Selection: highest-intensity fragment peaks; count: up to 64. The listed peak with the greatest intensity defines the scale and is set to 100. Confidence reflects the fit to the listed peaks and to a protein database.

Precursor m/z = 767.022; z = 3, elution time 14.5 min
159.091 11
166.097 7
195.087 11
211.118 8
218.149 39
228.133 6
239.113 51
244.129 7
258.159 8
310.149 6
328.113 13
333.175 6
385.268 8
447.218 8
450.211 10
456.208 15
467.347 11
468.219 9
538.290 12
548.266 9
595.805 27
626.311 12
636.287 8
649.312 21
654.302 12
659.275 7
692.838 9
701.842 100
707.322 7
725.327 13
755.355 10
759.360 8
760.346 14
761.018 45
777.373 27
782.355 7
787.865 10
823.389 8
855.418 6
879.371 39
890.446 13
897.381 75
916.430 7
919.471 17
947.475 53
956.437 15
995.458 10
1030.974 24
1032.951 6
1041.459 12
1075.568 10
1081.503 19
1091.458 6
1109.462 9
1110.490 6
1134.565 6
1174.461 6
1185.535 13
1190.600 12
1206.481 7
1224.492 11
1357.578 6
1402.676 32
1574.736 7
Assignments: W immonium (159.091), a2 (211.118), y2 (218.149), b2 (239.113), internal DK (244.129), b3 (310.149), internal DPD (328.113), y3 (333.175), y4 (447.218), b5-H2O (450.211), internal PDDK (456.208), b5 (468.219), y10++ (538.290), y5 (548.266), y11++ (595.805), internal PDDKGI (626.311), b6-H2O (636.287), y6 (649.312), b6 (654.302), y13-H2O++ (692.838), y13++ (701.842), b7-H2O (707.322), b7 (725.327), y14++ (759.360), y7-NH3 (760.346), precursor-H2O+++ (761.018), y7 (777.373), b8 (782.355), y15++ (787.865), y16++ (823.389), b9-H2O (879.371), y8 (890.446), b9 (897.381), y17++ (916.430), y9 (947.475), y19++ (995.458), y20++ (1030.974), b20-NH3++ (1032.951), b20++ (1041.459), y10 (1075.568), y21++ (1081.503), b11-H2O (1091.458), b11 (1109.462), y11 (1190.600), b12-H2O (1206.481), b12 (1224.492), y13 (1402.676), y15 (1574.736)
Peptide call: HTAGTWAGDPDDKGIQTTNDAK (prob. 99%)
Modifications: none
Order not fixed by the main ion series: G4-T5, P10-D11, A21-K22

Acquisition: The sample was prepared from Nicotiana benthamiana. The peptides result from digestion with trypsin. Fragmentation: HCD; instrument: Q Exactive.